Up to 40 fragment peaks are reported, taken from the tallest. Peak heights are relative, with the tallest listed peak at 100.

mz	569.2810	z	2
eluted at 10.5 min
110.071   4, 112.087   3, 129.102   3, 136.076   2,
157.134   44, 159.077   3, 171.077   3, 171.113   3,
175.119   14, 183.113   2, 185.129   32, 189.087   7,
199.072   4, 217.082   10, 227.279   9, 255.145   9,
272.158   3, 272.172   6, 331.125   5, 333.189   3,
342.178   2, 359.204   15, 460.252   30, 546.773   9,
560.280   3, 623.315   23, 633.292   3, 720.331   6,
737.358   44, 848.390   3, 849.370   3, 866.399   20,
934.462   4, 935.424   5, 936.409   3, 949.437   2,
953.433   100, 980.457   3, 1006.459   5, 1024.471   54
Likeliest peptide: IASENYTSPR
Match probability: 99%
Other possibilities: none
Mods: none
Error: +1.1 ppm
Share of listed intensity explained: 87%
Neutral mass: 1136.547 Da
Residues whose order the peaks leave open: none
Peak identities:
- 175.119: y1
- 272.172: y2
- 359.204: y3
- 460.252: y4
- 623.315: y5
- 737.358: y6
- 953.433: y8
- 1024.471: y9
- 185.129: b2
- 272.158: b3
- 255.145: y2-NH3
- 342.178: y3-NH3
- 720.331: y6-NH3
- 935.424: y8-H2O
- 936.409: y8-NH3
- 1006.459: y9-H2O
- 849.370: b8-NH3
- 157.134: a2
- 560.280: parent-H2O 2+
- 159.077: internal AS
- 171.077: internal TS-H2O
- 189.087: internal TS
- 199.072: internal SE-H2O
- 217.082: internal SE
- 331.125: internal SEN
- 112.087: imm(R-NH3)
- 136.076: imm(Y)

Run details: Protease: trypsin. The data were collected using HCD fragmentation.